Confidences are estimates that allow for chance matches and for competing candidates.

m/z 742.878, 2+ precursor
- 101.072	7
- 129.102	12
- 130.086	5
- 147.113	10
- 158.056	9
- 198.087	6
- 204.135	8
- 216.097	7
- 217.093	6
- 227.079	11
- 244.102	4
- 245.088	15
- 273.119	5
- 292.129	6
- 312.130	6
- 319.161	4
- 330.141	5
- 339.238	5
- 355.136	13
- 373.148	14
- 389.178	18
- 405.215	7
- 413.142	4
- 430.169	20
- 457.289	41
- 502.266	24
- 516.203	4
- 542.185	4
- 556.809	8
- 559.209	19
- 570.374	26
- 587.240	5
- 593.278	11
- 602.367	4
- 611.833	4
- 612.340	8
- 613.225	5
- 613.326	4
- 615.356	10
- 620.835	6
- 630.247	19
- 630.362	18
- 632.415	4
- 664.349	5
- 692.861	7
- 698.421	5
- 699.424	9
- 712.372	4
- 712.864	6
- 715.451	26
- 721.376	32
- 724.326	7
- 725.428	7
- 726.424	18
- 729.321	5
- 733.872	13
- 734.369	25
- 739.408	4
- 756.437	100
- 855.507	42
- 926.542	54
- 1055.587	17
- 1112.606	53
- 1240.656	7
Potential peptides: {"[Carbamyl]-GGSQGEAVGELPRGK": 0.90}
Formula: C60H101N21O23 | Calculated monoisotopic mass: 1483.7379 Da | From protein: 2',3'-cyclic-nucleotide 3'-phosphodiesterase (Cnp, P16330) | Taxon: Mus musculus | Neutral mass: 1483.741 Da | Order not fixed by the main ion series: G9-E10, P12-R13
Fragment annotation: 101.072 imm. Q, 129.102 y1-H2O, 130.086 y1-NH3, 147.113 y1, 158.056 b2, 198.087 internal SQ-H2O, 204.135 y2, 216.097 internal SQ, 217.093 a3, 227.079 b3-H2O, 245.088 b3, 273.119 internal GSQ, 330.141 internal GSQG, 355.136 b4-H2O, 373.148 b4, 413.142 b5-NH3, 430.169 b5, 457.289 y4, 542.185 b6-NH3, 556.809 y11++, 559.209 b6, 570.374 y5, 611.833 y12-H2O++, 613.225 b7-NH3, 620.835 y12++, 630.247 b7, 664.349 y13++, 692.861 y14++, 729.321 b8, 733.872 p-H2O++, 734.369 p-NH3++, 739.408 y7-NH3, 756.437 y7, 855.507 y8, 926.542 y9, 1055.587 y10, 1112.606 y11, 1240.656 y12

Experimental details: This one is from Mus musculus. The sample: strain: C57BL/10J; extract: SDS lysate, MED FASP LysC and trypsin digest. Proteins were subjected to digestion with trypsin. The peptide ions were fragmented by HCD; the mass spectrometer was Q Exactive HF.